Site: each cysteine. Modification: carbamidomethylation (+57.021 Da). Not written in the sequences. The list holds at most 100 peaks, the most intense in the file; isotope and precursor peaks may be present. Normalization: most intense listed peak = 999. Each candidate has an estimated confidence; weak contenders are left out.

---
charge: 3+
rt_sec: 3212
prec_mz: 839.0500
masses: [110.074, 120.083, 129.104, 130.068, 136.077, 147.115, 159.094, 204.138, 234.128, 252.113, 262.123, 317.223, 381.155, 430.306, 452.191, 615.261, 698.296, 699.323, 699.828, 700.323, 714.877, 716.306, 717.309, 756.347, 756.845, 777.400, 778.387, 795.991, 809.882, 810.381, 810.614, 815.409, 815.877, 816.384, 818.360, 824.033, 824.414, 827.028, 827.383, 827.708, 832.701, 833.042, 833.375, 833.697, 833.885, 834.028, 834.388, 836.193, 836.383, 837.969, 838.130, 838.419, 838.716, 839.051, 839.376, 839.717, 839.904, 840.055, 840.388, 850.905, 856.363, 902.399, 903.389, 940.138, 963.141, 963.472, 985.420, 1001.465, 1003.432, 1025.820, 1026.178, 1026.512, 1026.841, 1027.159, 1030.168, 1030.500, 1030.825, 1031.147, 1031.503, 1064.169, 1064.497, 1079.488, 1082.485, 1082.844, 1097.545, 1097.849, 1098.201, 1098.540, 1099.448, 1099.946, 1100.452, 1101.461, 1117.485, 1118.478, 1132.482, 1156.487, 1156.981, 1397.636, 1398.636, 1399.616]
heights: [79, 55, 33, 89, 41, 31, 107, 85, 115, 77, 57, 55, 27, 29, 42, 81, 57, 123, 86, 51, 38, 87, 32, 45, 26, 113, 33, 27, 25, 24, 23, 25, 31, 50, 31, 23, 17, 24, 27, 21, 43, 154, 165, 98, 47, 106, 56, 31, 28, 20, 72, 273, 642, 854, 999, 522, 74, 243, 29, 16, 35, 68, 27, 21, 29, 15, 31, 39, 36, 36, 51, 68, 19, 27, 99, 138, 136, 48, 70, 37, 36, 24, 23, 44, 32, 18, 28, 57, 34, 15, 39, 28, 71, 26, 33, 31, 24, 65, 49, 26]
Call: HNEAYTWTNPTCCVHNVIIGK at M+1
Probability correct: 0.50
Competing matches: HNEAYTWTNPTCCVHN[+0.9840]VIIGK, 0.35
Species: Homo sapiens; Measured neutral mass: 2514.128 Da (M+1 peak)
Peak assignments for the first candidate: 159.094 (imm W), 716.306 (b6), 204.138 (y2), 615.261 (b5), 110.074 (imm H), 252.113 (b2), 1117.485 (b9), 902.399 (b7), 698.296 (b6-H2O), 317.223 (y3), 452.191 (b4), 136.077 (imm Y), 1100.452 (b9-NH3), 1003.432 (b8), 129.104 (y1-H2O), 717.309 (b6 iso1), 147.115 (y1), 985.420 (b8-H2O), 430.306 (y4), 1101.461 (b9-NH3 iso1), 381.155 (b3)

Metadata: organism=Homo sapiens. The digesting enzyme was trypsin. Ions fragmented via HCD.